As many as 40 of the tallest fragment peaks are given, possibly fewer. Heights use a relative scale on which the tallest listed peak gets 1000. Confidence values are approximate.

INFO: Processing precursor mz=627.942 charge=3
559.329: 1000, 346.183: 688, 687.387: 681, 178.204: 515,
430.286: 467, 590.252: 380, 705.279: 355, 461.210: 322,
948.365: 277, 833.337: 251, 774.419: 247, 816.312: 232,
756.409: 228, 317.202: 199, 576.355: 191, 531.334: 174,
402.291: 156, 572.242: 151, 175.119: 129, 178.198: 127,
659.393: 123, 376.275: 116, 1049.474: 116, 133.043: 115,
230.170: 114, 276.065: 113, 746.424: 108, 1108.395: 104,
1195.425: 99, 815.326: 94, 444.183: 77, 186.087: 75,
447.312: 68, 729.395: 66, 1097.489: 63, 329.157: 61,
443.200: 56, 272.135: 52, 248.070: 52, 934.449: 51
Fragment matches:
- 175.12: y1
- 346.18: y3
- 461.21: y4
- 590.25: y5
- 705.28: y6
- 833.34: y7
- 948.37: y8
- 1108.40: y9
- 1195.43: y10
- 317.20: b1
- 430.29: b2
- 559.33: b3
- 687.39: b4
- 774.42: b5
- 934.45: b6
- 1049.47: b7
- 272.14: y2-NH3
- 329.16: y3-NH3
- 443.20: y4-H2O
- 444.18: y4-NH3
- 572.24: y5-H2O
- 815.33: y7-H2O
- 816.31: y7-NH3
- 756.41: b5-H2O
- 402.29: a2
- 531.33: a3
- 659.39: a4
- 746.42: a5
- 248.07: int(SC[+57.0215])
- 276.07: int(C[+57.0215]D)
- 133.04: immonium C(cam)
- 230.17: cleaved tag
Plausible peptides:
1) [+229.1629]-SIEQSC[+57.0215]DQDEN[+0.9840]GNR [0.99]
Modified residues: a TMT 6/10/11-plex tag on the N-terminus, carbamidomethylation on C6 and deamidation on N11 | Theoretical neutral mass: 1880.8009 Da | Matched intensity: 86% | Observed mass: 1880.804 Da | Stretches of unproven order: G12-N13

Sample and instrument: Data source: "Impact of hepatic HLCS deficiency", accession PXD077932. The biological material was derived from Mus musculus. The sample: run type: fraction series; material: liver; genotype: Hlcs floxed; time: 24 h fasted; tmt mix: eGFP-injected control and iCre-injected Hlcs liver knockout; fraction: 17. The proteins had been digested by trypsin. MS/MS on Orbitrap Fusion Lumos, fragmentation by HCD.